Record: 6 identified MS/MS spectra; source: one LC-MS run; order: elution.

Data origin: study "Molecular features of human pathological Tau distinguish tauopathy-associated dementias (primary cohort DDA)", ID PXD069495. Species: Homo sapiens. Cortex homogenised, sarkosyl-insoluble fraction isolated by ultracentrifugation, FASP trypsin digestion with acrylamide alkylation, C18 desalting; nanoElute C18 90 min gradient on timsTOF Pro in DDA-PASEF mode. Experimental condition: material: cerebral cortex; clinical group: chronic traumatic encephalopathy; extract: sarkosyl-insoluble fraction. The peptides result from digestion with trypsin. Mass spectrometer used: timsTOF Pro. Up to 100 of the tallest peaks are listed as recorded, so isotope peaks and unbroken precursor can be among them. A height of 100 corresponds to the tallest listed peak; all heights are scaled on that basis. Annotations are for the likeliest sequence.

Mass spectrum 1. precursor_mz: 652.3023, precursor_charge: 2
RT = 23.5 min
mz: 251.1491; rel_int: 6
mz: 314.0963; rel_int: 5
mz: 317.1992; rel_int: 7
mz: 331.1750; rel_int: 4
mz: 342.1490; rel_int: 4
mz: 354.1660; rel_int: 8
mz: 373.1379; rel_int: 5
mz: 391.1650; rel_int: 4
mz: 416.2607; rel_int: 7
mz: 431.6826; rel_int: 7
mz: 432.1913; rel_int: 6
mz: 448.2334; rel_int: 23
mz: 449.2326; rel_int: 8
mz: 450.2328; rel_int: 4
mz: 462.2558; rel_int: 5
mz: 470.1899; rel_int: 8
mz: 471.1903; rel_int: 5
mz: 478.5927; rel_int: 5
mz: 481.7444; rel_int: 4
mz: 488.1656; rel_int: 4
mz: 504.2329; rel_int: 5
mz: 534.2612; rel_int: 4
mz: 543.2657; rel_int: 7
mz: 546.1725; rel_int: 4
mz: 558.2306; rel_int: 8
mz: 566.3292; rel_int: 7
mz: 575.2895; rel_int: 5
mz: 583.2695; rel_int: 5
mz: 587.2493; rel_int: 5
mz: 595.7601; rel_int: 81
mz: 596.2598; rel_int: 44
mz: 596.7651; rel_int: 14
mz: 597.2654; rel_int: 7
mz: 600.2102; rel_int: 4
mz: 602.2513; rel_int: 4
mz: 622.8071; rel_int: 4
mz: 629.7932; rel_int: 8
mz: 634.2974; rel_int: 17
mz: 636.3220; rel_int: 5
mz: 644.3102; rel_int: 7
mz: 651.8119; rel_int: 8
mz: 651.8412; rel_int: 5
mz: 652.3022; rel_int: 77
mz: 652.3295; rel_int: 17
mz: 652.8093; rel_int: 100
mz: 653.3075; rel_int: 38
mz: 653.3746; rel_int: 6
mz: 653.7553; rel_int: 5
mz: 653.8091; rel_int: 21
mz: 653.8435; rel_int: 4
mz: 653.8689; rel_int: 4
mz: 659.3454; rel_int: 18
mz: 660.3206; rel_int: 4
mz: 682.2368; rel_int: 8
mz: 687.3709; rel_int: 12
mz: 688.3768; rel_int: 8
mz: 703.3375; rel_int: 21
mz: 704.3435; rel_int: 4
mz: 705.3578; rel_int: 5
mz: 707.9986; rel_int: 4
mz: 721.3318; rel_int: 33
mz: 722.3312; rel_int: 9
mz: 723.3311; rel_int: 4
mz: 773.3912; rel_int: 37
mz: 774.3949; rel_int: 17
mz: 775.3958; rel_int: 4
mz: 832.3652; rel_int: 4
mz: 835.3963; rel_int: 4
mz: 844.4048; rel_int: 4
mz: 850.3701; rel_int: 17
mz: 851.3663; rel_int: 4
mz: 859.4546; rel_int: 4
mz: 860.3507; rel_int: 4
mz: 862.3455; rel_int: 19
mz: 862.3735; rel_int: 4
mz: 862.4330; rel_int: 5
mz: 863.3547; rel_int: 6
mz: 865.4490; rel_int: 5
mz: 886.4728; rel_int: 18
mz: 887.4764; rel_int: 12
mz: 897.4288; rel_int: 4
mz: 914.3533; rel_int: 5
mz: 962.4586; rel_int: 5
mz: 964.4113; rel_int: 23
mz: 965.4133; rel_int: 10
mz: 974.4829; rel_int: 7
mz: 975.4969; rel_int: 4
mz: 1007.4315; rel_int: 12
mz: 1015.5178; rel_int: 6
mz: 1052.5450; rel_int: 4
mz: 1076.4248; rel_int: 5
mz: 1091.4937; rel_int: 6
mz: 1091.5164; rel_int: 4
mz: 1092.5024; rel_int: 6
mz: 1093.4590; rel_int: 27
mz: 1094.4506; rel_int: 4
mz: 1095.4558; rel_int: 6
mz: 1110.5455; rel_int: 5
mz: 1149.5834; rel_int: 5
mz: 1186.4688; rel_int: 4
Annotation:
  448.2334 y3
  634.2974 y5
  721.3318 y6
  850.3701 y7
  964.4113 y8
  1093.4590 y9
  595.7601 y10²⁺
  583.2695 b5
  832.3652 y7-H2O
  1076.4248 y9-NH3
  587.2493 y10-NH3²⁺
  652.3022 precursor²⁺
  373.1379 internal ENE
  470.1899 internal PENE
  449.2326 y3 isotope
  450.2328 y3 2nd isotope
  471.1903 internal PENE isotope
  596.2598 y10²⁺ isotope
  596.7651 y10²⁺ 2nd isotope
  597.2654 y10²⁺ 3rd isotope
  652.8093 precursor²⁺ isotope
  653.3075 precursor²⁺ 2nd isotope
  653.8091 precursor²⁺ 3rd isotope
  722.3312 y6 isotope
  723.3311 y6 2nd isotope
  851.3663 y7 isotope
  965.4133 y8 isotope
Sequence: IPENESADVC[Propionamide]R
Chance of being right: 0.99
Alternatives: nothing close
Formula: C52H86N16O21S
Precursor mass error: +2.0 ppm
Cleavages seen: 7 of 10

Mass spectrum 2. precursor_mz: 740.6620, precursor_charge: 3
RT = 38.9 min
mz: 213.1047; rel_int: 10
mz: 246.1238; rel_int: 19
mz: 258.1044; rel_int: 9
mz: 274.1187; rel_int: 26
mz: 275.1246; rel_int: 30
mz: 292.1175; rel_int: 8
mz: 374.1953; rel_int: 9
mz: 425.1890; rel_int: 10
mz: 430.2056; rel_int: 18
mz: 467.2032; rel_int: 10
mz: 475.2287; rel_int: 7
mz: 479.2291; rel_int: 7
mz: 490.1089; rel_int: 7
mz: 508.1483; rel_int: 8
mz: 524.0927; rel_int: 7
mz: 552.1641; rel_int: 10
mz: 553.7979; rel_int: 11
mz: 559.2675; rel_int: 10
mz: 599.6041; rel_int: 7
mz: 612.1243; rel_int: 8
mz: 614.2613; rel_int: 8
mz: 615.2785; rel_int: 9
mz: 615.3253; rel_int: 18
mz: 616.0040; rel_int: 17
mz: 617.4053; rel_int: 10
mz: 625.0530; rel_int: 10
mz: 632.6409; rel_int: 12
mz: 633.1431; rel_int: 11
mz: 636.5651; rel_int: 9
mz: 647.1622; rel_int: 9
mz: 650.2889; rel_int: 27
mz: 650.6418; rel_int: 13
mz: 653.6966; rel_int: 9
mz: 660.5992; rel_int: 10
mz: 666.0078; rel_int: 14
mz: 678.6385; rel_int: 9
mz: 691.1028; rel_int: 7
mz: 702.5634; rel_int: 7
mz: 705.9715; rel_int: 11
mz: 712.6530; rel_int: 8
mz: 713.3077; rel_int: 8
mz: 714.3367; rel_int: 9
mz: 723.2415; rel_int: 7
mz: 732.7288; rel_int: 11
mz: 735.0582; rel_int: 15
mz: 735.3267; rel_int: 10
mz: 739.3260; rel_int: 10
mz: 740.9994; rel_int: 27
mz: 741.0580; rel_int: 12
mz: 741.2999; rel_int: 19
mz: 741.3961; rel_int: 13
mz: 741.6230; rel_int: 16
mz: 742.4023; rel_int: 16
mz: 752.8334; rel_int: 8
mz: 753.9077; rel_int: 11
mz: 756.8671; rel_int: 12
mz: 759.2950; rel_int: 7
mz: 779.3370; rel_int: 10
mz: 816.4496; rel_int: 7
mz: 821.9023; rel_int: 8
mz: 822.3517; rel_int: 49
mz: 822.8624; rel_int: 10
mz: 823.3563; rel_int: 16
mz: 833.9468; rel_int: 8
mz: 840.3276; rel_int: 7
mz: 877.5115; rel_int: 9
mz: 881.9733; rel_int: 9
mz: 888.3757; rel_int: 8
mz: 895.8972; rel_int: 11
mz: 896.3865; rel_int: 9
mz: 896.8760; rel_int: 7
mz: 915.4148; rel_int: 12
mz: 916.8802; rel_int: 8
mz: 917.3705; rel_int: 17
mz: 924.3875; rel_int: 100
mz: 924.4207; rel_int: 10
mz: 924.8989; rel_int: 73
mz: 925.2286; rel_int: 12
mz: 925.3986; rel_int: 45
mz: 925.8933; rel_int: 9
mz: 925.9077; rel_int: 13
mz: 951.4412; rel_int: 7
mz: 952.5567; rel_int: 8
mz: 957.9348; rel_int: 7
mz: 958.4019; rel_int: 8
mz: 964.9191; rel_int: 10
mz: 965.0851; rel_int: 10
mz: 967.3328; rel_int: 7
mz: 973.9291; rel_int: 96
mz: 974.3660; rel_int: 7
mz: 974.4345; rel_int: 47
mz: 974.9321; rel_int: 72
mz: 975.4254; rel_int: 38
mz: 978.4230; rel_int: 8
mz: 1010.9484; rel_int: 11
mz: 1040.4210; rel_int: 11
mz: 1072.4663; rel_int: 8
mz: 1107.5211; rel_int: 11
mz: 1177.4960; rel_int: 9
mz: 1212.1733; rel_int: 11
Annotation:
  840.3276 y7
  1040.4210 y9
  1177.4960 y10
  822.3517 y15²⁺
  895.8972 y16²⁺
  924.3875 y17²⁺
  973.9291 y18²⁺
  274.1187 b2
  430.2056 b4
  713.3077 y12-NH3²⁺
  964.9191 y18-H2O²⁺
  559.2675 b5-H2O
  246.1238 a2
  974.4345 y18²⁺ isotope
  974.9321 y18²⁺ 2nd isotope
  975.4254 y18²⁺ 3rd isotope
Sequence: SWVGFSGGQHHTVC[Propionamide]MDSEGK
Chance of being right: 0.90
Alternatives: nothing close
Formula: C94H138N28O31S2
Precursor mass error: +5.3 ppm
Cleavages seen: 7 of 19

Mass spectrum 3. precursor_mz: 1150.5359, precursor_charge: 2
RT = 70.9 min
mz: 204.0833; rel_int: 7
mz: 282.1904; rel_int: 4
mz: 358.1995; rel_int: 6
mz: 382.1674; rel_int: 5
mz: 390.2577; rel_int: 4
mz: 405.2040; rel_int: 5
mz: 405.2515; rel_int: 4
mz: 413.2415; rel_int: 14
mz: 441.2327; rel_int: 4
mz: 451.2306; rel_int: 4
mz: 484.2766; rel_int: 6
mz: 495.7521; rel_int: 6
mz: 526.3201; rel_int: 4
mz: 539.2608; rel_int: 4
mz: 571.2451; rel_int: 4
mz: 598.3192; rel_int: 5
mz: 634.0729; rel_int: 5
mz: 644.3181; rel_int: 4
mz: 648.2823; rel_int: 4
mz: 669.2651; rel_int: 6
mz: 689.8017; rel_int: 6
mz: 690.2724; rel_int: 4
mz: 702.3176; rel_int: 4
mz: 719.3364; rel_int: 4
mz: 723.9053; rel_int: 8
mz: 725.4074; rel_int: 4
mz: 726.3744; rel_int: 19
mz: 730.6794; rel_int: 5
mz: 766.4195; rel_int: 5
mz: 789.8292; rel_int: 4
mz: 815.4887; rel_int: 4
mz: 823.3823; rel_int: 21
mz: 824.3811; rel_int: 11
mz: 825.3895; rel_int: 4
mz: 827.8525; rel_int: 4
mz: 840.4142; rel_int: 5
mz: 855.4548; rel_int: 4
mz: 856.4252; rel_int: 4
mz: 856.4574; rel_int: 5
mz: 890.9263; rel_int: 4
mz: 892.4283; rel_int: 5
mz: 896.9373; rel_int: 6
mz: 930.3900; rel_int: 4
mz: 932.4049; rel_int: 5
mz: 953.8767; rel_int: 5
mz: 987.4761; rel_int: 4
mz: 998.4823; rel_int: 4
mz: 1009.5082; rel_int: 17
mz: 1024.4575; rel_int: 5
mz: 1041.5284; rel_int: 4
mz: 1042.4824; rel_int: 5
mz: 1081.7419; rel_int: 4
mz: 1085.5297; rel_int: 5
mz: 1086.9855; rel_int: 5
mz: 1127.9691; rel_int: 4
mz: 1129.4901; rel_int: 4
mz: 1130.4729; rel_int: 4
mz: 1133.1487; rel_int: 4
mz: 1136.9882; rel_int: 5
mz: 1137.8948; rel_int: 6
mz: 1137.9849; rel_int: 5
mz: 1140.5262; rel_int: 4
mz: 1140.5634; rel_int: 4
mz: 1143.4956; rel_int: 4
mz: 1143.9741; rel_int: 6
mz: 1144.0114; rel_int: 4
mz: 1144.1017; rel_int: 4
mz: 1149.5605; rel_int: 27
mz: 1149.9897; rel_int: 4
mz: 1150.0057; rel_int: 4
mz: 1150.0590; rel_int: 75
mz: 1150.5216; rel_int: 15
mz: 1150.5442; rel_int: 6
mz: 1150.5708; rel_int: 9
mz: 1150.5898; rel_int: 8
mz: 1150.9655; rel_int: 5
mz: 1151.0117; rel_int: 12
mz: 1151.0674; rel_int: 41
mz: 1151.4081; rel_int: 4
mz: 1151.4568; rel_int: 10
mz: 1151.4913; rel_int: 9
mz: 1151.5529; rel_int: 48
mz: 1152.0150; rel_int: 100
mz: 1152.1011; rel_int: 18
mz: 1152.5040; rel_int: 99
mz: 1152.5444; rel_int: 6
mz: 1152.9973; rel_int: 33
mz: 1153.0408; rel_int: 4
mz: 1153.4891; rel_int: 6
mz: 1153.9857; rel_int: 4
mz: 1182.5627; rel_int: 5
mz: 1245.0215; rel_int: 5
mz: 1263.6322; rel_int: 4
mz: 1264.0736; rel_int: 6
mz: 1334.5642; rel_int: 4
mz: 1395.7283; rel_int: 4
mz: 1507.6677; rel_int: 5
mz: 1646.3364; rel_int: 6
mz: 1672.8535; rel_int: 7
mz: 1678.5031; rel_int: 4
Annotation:
  405.2040 y3
  823.3823 y7
  413.2415 b4
  526.3201 b5
  725.4074 b7
  824.3811 y7 isotope
  825.3895 y7 2nd isotope
Sequence: AVEILAQEM[Oxidation]M[Oxidation]TDLPSSFEEK
Chance of being right: 0.90
Alternatives: nothing close
Formula: C98H158N22O37S2
Precursor mass error: -1.2 ppm
Cleavages seen: 5 of 19

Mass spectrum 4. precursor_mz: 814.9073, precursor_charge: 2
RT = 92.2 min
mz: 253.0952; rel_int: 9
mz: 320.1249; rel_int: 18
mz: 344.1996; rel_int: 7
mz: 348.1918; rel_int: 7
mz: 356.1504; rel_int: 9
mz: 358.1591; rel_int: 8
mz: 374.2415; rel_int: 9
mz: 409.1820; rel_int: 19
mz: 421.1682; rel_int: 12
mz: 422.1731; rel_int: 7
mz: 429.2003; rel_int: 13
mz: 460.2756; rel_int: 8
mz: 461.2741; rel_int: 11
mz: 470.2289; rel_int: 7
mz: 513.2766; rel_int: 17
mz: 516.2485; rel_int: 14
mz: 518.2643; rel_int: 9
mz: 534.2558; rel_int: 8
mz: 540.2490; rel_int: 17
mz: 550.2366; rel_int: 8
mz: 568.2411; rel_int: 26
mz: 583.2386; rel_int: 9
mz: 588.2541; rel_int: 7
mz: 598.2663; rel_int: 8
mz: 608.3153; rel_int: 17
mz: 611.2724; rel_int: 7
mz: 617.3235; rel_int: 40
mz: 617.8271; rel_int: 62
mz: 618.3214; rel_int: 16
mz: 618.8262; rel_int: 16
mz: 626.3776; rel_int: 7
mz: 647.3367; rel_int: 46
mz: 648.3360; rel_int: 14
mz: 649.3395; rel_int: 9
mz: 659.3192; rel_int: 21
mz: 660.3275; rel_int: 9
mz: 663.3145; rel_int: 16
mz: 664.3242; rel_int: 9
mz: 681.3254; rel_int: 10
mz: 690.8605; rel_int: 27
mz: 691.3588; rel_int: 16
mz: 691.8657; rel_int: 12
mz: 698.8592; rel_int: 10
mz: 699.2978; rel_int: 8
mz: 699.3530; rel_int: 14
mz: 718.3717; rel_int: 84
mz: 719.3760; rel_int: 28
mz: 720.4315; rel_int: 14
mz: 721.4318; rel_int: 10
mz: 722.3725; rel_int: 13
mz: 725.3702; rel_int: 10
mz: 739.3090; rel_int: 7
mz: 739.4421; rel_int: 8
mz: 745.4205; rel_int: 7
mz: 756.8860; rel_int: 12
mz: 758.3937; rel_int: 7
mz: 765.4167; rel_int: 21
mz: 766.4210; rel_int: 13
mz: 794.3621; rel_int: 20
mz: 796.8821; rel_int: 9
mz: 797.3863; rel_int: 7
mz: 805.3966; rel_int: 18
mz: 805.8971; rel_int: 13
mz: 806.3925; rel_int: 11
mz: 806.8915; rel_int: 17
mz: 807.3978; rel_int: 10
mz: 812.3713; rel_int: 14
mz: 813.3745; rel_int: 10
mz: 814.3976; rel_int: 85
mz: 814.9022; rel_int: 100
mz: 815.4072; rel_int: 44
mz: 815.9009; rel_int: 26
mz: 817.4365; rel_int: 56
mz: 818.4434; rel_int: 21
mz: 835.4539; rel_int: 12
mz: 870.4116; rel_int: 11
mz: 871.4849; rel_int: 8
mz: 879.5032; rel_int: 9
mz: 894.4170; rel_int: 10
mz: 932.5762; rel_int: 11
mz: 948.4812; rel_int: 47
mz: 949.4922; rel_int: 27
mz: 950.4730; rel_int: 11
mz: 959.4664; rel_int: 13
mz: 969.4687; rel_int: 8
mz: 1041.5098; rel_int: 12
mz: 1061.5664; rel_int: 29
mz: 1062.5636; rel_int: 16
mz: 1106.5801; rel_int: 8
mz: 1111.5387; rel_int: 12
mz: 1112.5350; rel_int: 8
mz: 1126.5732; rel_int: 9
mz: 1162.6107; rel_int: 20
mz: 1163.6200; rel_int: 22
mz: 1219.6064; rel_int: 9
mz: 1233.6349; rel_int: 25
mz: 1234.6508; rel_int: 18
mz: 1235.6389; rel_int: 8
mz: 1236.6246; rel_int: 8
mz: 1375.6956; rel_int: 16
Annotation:
  374.2415 y4
  461.2741 y5
  647.3367 y7
  718.3717 y8
  817.4365 y9
  948.4812 y10
  1061.5664 y11
  1162.6107 y12
  320.1249 b3
  568.2411 b5
  681.3254 b6
  812.3713 b7
  550.2366 b5-H2O
  663.3145 b6-H2O
  794.3621 b7-H2O
  540.2490 a5
  814.9022 precursor²⁺
  344.1996 internal LMV
  648.3360 y7 isotope
  649.3395 y7 2nd isotope
  664.3242 b6-H2O isotope
  719.3760 y8 isotope
  813.3745 b7 isotope
  815.4072 precursor²⁺ isotope
  818.4434 y9 isotope
  949.4922 y10 isotope
  1062.5636 y11 isotope
  1163.6200 y12 isotope
Sequence: GFDFTLMVAGESGLGK
Chance of being right: 0.99
Alternatives: nothing close
Formula: C73H113N17O23S
Precursor mass error: +5.2 ppm
Cleavages seen: 9 of 15

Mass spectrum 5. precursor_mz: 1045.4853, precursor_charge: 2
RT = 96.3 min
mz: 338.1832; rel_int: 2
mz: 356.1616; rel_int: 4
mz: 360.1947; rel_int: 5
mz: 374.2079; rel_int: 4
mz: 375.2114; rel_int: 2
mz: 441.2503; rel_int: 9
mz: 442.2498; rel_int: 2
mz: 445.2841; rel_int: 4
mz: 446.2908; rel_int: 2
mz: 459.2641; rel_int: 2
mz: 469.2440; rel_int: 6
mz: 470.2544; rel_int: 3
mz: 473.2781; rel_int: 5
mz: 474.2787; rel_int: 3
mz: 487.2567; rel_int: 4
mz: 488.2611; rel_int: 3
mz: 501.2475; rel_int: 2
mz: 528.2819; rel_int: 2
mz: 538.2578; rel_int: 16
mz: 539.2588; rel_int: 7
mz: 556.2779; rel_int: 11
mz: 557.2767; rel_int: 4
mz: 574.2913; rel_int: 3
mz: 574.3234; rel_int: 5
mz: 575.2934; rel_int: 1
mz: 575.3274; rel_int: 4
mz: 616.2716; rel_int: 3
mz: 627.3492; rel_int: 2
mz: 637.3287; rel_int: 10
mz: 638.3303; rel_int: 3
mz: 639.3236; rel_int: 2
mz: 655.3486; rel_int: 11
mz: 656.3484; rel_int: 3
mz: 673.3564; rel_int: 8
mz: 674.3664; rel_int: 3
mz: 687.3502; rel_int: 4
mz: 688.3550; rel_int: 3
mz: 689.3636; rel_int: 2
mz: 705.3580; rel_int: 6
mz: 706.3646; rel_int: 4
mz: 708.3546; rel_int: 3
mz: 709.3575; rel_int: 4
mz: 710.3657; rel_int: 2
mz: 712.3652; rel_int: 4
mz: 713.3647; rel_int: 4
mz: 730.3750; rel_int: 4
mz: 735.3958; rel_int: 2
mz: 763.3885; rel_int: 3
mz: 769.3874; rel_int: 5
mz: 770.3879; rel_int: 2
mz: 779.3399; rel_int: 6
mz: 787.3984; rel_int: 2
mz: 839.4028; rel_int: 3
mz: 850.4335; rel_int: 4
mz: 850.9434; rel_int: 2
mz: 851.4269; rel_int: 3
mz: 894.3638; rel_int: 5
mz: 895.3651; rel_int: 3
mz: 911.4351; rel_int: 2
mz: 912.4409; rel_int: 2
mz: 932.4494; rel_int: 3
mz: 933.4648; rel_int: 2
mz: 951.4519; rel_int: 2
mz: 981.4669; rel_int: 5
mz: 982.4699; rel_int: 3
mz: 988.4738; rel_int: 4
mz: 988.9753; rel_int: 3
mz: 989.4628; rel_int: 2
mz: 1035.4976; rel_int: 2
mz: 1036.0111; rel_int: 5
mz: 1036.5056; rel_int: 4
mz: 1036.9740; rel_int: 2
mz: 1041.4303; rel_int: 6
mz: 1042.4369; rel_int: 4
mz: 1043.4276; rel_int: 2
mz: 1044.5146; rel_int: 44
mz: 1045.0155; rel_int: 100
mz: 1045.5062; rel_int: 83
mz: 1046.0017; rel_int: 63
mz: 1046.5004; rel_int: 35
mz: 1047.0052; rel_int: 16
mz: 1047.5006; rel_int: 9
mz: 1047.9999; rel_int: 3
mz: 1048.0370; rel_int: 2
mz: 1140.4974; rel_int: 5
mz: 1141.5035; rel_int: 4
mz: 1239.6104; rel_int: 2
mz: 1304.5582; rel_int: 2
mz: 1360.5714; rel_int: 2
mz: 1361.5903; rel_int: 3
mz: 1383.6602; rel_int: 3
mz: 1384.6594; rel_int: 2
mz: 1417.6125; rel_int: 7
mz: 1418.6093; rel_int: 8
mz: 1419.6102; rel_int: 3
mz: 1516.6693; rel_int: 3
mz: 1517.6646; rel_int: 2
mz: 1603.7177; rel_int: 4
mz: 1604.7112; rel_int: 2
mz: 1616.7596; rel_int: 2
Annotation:
  338.1832 y2
  501.2475 y3
  616.2716 y4
  779.3399 y5
  894.3638 y6
  1041.4303 y7
  1140.4974 y8
  1360.5714 y10
  1417.6125 y11
  1516.6693 y12
  1603.7177 y13
  932.4494 y15²⁺
  487.2567 b4
  574.2913 b5
  673.3564 b6
  730.3750 b7
  787.3984 b8
  356.1616 b3-H2O
  469.2440 b4-H2O
  556.2779 b5-H2O
  655.3486 b6-H2O
  712.3652 b7-H2O
  769.3874 b8-H2O
  459.2641 a4
  1036.9740 precursor-NH3²⁺
  557.2767 b5-H2O isotope
  575.2934 b5 isotope
  656.3484 b6-H2O isotope
  713.3647 b7-H2O isotope
  770.3879 b8-H2O isotope
  895.3651 y6 isotope
  1042.4369 y7 isotope
  1141.5035 y8 isotope
  1418.6093 y11 isotope
  1419.6102 y11 2nd isotope
  1517.6646 y12 isotope
  1604.7112 y13 isotope
Sequence: EPFLSVGGYVFDYDYYR
Chance of being right: 0.99
Alternatives: nothing close
Formula: C101H132N20O29
Precursor mass error: +4.4 ppm
Cleavages seen: 13 of 16

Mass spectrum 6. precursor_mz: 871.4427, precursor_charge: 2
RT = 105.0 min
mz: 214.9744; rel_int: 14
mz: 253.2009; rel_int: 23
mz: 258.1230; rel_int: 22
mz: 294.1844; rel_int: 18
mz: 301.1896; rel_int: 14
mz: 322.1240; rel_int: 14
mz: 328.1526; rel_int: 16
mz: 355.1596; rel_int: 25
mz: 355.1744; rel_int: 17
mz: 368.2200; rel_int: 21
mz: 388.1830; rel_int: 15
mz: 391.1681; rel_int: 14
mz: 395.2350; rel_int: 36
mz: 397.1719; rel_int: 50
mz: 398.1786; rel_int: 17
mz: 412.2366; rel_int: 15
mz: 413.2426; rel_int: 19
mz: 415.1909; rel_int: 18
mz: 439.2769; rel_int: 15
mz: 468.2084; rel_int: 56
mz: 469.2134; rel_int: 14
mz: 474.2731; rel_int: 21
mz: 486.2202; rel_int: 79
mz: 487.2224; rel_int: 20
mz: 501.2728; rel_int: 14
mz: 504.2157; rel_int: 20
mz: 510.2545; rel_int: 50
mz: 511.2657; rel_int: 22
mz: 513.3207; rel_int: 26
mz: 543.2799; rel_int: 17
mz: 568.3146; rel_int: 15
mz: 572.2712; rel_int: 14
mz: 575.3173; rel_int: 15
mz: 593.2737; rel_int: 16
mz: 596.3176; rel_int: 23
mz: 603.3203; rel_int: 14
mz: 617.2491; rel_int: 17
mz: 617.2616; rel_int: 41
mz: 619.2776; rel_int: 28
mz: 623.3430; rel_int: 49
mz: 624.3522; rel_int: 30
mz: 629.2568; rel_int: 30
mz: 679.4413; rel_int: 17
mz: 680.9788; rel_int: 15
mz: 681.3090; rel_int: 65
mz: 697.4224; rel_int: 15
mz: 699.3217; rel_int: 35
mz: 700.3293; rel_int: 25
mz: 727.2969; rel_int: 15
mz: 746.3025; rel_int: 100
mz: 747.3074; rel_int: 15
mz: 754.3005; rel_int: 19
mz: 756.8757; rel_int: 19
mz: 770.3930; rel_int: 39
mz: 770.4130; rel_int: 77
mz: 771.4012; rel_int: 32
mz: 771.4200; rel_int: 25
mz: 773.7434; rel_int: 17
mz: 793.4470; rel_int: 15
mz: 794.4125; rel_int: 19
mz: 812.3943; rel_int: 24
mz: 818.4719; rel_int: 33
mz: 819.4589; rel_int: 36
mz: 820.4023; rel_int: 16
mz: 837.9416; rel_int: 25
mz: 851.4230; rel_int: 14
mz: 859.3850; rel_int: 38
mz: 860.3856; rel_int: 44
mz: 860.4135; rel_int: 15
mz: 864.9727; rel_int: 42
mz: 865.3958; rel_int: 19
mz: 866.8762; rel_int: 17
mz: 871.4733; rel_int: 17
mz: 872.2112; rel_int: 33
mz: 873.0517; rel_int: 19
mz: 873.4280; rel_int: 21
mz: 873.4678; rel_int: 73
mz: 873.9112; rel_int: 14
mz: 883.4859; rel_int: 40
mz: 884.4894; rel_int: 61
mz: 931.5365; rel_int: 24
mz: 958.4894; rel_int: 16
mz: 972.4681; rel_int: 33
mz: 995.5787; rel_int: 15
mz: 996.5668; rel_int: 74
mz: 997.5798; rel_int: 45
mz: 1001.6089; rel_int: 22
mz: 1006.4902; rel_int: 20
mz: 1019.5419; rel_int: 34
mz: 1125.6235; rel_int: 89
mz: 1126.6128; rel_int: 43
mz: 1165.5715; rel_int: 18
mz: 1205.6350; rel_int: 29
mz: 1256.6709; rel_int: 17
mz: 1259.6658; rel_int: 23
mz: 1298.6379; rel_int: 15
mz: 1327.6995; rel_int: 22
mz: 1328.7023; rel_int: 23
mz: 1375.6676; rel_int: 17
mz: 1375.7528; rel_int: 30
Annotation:
  294.1844 y2
  395.2350 y3
  510.2545 y4
  623.3430 y5
  770.4130 y6
  883.4859 y7
  996.5668 y8
  1125.6235 y9
  1256.6709 y10
  1327.6995 y11
  328.1526 b3
  415.1909 b4
  486.2202 b5
  617.2616 b6
  746.3025 b7
  859.3850 b8
  972.4681 b9
  756.8757 y13-NH3²⁺
  397.1719 b4-H2O
  468.2084 b5-H2O
  398.1786 b4-H2O isotope
  469.2134 b5-H2O isotope
  487.2224 b5 isotope
  624.3522 y5 isotope
  747.3074 b7 isotope
  771.4200 y6 isotope
  1328.7023 y11 isotope
Sequence: [Acetyl]-AVDSAMELLFLDTFK
Chance of being right: 0.99
Alternatives: nothing close
Formula: C80H124N16O25S
Precursor mass error: +3.7 ppm
Cleavages seen: 11 of 14